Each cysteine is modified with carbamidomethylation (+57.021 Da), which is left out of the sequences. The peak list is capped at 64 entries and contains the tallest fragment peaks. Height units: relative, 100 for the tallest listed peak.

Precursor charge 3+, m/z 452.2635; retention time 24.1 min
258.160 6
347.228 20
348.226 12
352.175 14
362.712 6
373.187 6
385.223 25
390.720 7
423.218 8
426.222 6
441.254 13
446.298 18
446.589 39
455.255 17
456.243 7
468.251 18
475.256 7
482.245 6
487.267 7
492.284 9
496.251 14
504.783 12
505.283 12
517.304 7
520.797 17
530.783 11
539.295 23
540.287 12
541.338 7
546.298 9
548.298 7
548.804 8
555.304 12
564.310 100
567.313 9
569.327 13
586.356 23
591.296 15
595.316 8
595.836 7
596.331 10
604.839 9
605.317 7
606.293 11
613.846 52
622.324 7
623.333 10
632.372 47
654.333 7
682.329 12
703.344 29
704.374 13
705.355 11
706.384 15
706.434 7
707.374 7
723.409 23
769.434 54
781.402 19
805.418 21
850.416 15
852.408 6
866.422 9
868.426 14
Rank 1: KVSGTLHWVSIK
Match confidence: very strong
Competing matches: none in contention
Modified residues: none
Chemical formula: C63H103N17O16
Calculated monoisotopic mass: 1353.7769 Da
Mass error: -6.0 ppm
Intensity explained: 59%
Residues the ladder does not order: T5-L6
What each peak is: 347.228 = y3; 446.298 = y4; 632.372 = y5; 769.434 = y6; 385.223 = y6^2; 492.284 = y8^2; 520.797 = y9^2; 564.310 = y10^2; 613.846 = y11^2; 586.356 = b6; 723.409 = b7; 455.255 = b8^2; 504.783 = b9^2; 548.298 = b10^2; 604.839 = b11^2; 555.304 = y10-18^2; 456.243 = b5-17; 569.327 = b6-17; 706.384 = b7-17; 539.295 = b10-18^2; 595.836 = b11-18^2; 596.331 = b11-17^2; 446.589 = prec-17^3; 373.187 = internal WVS; 505.283 = b9^2 M+1; 548.804 = b10^2 M+1

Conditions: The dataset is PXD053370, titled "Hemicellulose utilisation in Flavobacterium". The analysed material came from Flavobacterium sp. F52. Whole-cell proteomics of Flavobacterium strains grown on xyloglucan versus glucose as sole carbon source to identify the machinery for xyloglucan utilisation. Triplicate cultures were compared by label-free quantification, revealing an induced polysaccharide utilisation locus (XyGUL). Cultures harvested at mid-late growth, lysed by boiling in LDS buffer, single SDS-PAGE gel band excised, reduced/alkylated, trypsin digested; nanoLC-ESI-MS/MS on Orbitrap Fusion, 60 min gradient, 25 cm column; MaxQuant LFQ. Sample conditions: strain: DSM2064 (UW101); material: whole cells; medium: minimal A medium with xyloglucan. Proteolytic enzyme: trypsin. Measured on Orbitrap Fusion.